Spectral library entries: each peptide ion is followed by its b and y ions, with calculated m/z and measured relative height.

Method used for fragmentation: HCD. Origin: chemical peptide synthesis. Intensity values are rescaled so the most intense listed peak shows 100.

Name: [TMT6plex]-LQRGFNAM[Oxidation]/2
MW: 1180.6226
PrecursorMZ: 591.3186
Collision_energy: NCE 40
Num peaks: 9
166.053 31 y1
237.090 17 y2
342.721 11 b4++
343.254 33 b1
416.256 16 b5++
471.313 47 b2
473.277 100 b6++
508.796 41 b7++
684.435 5 b4

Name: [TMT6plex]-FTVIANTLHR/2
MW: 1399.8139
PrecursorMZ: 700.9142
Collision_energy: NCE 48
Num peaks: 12
175.119 100 y1
312.178 13 y2
377.239 33 b1
425.262 8 y3
478.286 49 b2
526.310 5 y4
577.355 53 b3
690.439 39 b4
711.390 7 y6
761.476 25 b5
875.519 15 b6
1024.590 8 y9

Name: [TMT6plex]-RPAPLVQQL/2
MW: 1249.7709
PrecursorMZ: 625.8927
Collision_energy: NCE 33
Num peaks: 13
132.102 4 y1
260.160 19 y2
382.753 15 b5++
386.271 19 b1
388.219 7 y3
432.287 33 b6++
496.316 96 b7++
554.361 7 b3
560.345 100 b8++
697.424 4 y6
764.498 7 b5
863.566 19 b6
991.625 19 b7

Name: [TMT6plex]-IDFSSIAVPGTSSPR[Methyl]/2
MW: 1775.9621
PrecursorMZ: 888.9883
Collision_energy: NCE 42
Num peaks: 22
189.135 21 y1
286.187 21 y2
343.254 32 b1
373.219 6 y3
458.281 100 b2
460.251 6 y4
561.299 2 y5
605.350 19 b3
618.321 5 y6
692.382 25 b4
715.373 41 y7
779.414 56 b5
814.442 7 y8
885.479 12 y9
892.498 34 b6
963.535 64 b7
998.563 7 y10
1062.603 20 b8
1085.595 6 y11
1172.627 9 y12
1319.695 19 y13
1434.722 12 y14

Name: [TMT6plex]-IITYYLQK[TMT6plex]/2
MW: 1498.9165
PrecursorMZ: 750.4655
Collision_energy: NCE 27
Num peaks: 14
343.254 100 b1
376.276 41 y1
456.338 75 b2
504.334 35 y2
557.386 38 b3
617.418 36 y3
720.449 34 b4
780.482 47 y4
883.513 26 b5
943.545 27 y5
996.597 19 b6
1044.593 43 y6
1124.655 17 b7
1157.677 58 y7

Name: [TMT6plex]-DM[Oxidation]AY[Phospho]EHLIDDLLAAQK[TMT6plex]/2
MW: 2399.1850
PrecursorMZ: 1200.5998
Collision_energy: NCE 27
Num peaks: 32
345.197 81 b1
376.276 84 y1
492.233 17 b2
504.334 67 y2
563.270 13 b3
575.371 80 y3
646.409 75 y4
759.493 32 y5
806.299 20 b4
821.357 5 b11++
872.577 99 y6
877.899 9 b12++
913.418 6 b13++
935.342 28 b5
948.936 7 b14++
987.604 100 y7
1012.966 6 b15++
1028.505 43 y15++
1072.401 29 b6
1102.631 51 y8
1185.485 37 b7
1215.715 47 y9
1298.569 29 b8
1328.799 21 y10
1413.596 42 b9
1465.858 22 y11
1528.623 35 b10
1594.900 6 y12
1641.707 6 b11
1754.791 11 b12
1825.828 14 b13
1896.865 11 b14

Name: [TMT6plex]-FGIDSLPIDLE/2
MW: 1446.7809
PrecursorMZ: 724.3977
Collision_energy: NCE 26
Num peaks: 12
148.060 6 y1
261.145 11 y2
376.171 5 y3
547.344 2 b3
586.308 35 y5
662.371 5 b4
749.403 14 b5
862.487 100 b6
959.540 1 b7
1072.624 15 b8
1187.651 29 b9
1300.735 1 b10

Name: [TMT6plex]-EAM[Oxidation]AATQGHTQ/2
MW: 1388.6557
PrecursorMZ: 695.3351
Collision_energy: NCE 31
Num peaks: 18
147.076 3 y1
248.124 28 y2
359.213 12 b1
385.183 25 y3
430.250 8 b2
442.204 20 y4
570.263 9 y5
571.777 85 b9++
577.285 10 b3
622.301 100 b10++
648.322 10 b4
671.311 7 y6
719.360 22 b5
813.385 3 y8
820.407 20 b6
948.466 26 b7
1005.487 48 b8
1142.546 8 b9

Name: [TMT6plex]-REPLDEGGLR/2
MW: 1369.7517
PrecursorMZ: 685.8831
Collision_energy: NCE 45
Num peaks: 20
175.119 100 y1
288.203 5 y2
386.271 34 b1
402.246 57 y4
420.742 38 b5++
485.264 7 b6++
513.775 5 b7++
515.314 11 b2
531.289 85 y5
542.285 8 b8++
612.367 3 b3
646.315 8 y6
725.451 9 b4
759.400 4 y7
840.478 38 b5
856.452 44 y8
969.520 4 b6
985.495 13 y9
1026.542 3 b7
1083.563 9 b8

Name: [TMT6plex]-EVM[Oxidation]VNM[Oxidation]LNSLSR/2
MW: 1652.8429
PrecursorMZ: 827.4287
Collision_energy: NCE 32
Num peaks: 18
175.119 39 y1
262.151 9 y2
359.213 100 b1
375.235 9 y3
458.281 55 b2
462.267 10 y4
576.310 16 y5
605.317 20 b3
689.394 14 y6
704.385 13 b4
836.429 3 y7
965.463 4 b6
1049.541 6 y9
1078.547 3 b7
1192.590 1 b8
1196.576 4 y10
1295.645 3 y11
1479.739 3 b11

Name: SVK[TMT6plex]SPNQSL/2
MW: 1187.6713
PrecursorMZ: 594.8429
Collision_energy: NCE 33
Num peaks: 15
132.102 10 y1
187.108 12 b2
219.134 19 y2
347.193 7 y3
364.729 8 b5++
421.750 18 b6++
485.780 75 b7++
529.296 55 b8++
544.366 69 b3
558.288 22 y5
631.398 100 b4
645.320 14 y6
842.493 39 b6
970.552 9 b7
1002.578 12 y7

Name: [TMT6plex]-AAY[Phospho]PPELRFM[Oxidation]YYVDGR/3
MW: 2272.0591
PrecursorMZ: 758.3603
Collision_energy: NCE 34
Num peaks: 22
175.119 10 y1
232.140 100 y2
301.207 11 b1
347.167 5 y3
372.244 8 b2
446.236 2 y4
604.307 10 b8++
609.299 3 y5
611.787 2 y9++
615.274 25 b3
668.329 16 y10++
677.842 3 b9++
712.327 1 b4
751.359 1 b10++
772.362 4 y6
829.903 4 y13++
832.891 1 b11++
914.423 2 b12++
938.422 13 b6
963.957 3 b13++
1021.470 11 b14++
1051.506 2 b7

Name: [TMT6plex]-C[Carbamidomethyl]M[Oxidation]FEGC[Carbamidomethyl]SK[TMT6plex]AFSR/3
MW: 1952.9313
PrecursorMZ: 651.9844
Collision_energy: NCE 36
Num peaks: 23
175.119 66 y1
262.151 10 y2
390.201 46 b1
409.219 9 y3
419.261 7 y5++
462.777 9 y6++
480.257 14 y4
537.236 13 b2
542.792 6 y7++
571.303 100 y8++
635.824 11 y9++
684.305 10 b3
709.358 30 y10++
773.367 15 b9++
782.876 5 y11++
813.347 16 b4
846.901 6 b10++
870.369 7 b5
890.417 13 b11++
924.546 7 y6
1084.577 4 y7
1141.599 12 y8
1417.710 5 y10